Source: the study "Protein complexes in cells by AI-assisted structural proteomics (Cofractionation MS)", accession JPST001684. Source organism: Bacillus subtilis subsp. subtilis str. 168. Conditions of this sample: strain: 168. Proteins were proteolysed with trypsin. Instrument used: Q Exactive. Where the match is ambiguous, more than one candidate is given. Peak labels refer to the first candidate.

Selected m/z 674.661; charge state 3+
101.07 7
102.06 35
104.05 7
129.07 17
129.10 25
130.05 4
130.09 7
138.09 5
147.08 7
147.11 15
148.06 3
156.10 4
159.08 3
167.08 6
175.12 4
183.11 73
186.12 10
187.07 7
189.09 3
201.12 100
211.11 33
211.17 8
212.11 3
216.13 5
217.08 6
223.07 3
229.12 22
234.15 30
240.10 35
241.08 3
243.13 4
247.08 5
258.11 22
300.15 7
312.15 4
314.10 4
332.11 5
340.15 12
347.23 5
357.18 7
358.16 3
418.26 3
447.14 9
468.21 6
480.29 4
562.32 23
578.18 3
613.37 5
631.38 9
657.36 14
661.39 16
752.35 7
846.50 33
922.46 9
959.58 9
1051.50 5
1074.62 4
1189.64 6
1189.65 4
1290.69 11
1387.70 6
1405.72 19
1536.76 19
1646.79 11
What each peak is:
201.12  a2
102.06  a1
240.10  internal-EQ-H2O
846.50  y9
211.11  b2-H2O
234.15  y2
129.10  y1-H2O
562.32  y6
229.12  b2
258.11  internal-EQ
1405.72  y14
1536.76  y15
661.39  y7
147.11  y1
340.15  b3-H2O
1290.69  y13
1646.79  y16-H2O
186.12  internal-GK
447.14  internal-DTDD
959.58  y10
130.09  y1-NH3
104.05  imm M
357.18  internal-VEQ
101.07  imm Q
1387.70  y14-H2O
468.21  b4-H2O
217.08  internal-DT
332.11  internal-DTD
347.23  y3
247.08  internal-MD
216.13  y2-H2O
1189.65  y12
480.29  y10++
1074.62  y11
314.10  internal-DTD-H2O
418.26  y4
189.09  internal-DT-CO
159.08  internal-SA
358.16  b3
Top candidate: EVEQMDTDDIGKVGSALSK 99%
Modifications: none
Molecular formula: C83H140N22O34S
Calculated monoisotopic mass: 2020.9623 Da
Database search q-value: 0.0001